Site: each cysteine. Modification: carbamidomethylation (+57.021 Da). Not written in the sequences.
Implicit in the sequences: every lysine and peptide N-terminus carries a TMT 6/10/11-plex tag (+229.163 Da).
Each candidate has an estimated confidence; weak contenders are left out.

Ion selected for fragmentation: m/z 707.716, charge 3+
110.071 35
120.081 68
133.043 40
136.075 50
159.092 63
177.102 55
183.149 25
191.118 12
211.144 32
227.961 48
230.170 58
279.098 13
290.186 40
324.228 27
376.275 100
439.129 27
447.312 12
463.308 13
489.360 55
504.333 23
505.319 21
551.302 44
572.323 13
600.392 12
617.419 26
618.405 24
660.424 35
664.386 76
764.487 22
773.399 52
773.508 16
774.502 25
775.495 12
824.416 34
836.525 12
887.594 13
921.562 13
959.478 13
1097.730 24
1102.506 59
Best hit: YSALCYDLAAFQLK (confidence 90%)
Modified residues: only the fixed ones; Elemental formula: C93[13C]8H155N19[15N]2O26S; Calculated monoisotopic mass: 2120.1382 Da; Matched intensity: 51%; Source protein: GH20802p (Dmel\CG2233, Q9W3L4); Residues: 150-163; Taxon: Drosophila melanogaster; Order taken from the database: Y1-A3, Y6-D7, L8-A10
Annotated peaks:
* 120.081 = imm F
* 133.043 = imm C(cam)
* 136.075 = imm Y
* 230.170 = intact tag
* 279.098 = internal YD
* 376.275 = y1
* 439.129 = internal CYD
* 489.360 = y2
* 551.302 = b3
* 600.392 = y3-17
* 617.419 = y3
* 664.386 = b4
* 764.487 = y4
* 824.416 = b5
* 1102.506 = b7

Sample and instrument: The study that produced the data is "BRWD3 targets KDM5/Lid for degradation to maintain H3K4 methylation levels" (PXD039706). The sample was obtained from Drosophila melanogaster. Recorded for this sample: material: embryos; time: 18-24 h after egg laying; extract: anti-HA immunoprecipitation; mixed conditions: BRWD3-HA IP and Oregon-R control IP, 3 replicates each. Protein cleavage by trypsin. Run on Orbitrap Fusion, fragmented with HCD.